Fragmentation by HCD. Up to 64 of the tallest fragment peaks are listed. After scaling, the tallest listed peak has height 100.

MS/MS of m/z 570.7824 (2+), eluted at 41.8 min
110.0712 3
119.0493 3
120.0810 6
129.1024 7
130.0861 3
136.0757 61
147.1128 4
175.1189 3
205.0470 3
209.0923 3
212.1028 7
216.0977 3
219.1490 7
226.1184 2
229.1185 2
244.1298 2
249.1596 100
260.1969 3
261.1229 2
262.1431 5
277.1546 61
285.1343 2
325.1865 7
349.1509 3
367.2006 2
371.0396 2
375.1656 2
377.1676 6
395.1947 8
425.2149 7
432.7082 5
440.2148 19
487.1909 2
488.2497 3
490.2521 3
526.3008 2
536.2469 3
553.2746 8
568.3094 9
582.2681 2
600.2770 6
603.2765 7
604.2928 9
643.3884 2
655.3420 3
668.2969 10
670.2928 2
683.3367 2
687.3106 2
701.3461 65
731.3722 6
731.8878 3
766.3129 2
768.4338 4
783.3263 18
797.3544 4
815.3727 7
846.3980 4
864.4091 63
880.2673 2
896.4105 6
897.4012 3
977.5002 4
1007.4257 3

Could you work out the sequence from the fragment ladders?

The precursor m/z of 570.7824 at charge 2+ translates to a neutral mass of 1139.550 Da.

y ladder as read from the C-terminus, with water plus a proton (19.018) as the base:
y2 262.1431: +243.1253 = a gap that may be D + K, or R + S (this step gives no order)
y3 377.1676: +115.0245 = D
y4 490.2521: +113.0845 = L/I
y5 604.2928: +114.0407 = N
y6 701.3461: +97.0533 = P
y7 864.4091: +163.0630 = Y
y8 977.5002: +113.0911 = L/I
Remainder from the last y ion to MH+: 163.06 = Y

b series, N-terminal residue first, counted from a proton (1.007):
b2 277.1546: +276.1473 = a gap that may be L/I + Y (this step gives no order)
b3 440.2148: +163.0602 = Y

That gives YLYPNLD{243.1253}; these steps do not settle the rest. L is written for L/I.

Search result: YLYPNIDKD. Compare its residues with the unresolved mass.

The gap of 243.1253 is KD, calculated 243.122.
The whole peptide comes to 1139.550 Da, against 1139.550 measured.

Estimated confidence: near certain, 99%
Fragment annotation:
136.08 imm Y
212.10 int(PN)
229.12 int(ID)
244.13 y(2)-H2O
249.16 a(2)
261.12 int(YP)
262.14 y(2)
277.15 b(2)
325.19 int(PNI)
375.17 int(YPN)
377.17 y(3)
432.71 y(7)^2+
440.21 b(3)
488.25 int(LYPN)
490.25 y(4)
568.31 int(PNIDK)
604.29 y(5)
683.34 y(6)-H2O
701.35 y(6)
846.40 y(7)-H2O
864.41 y(7)
977.50 y(8)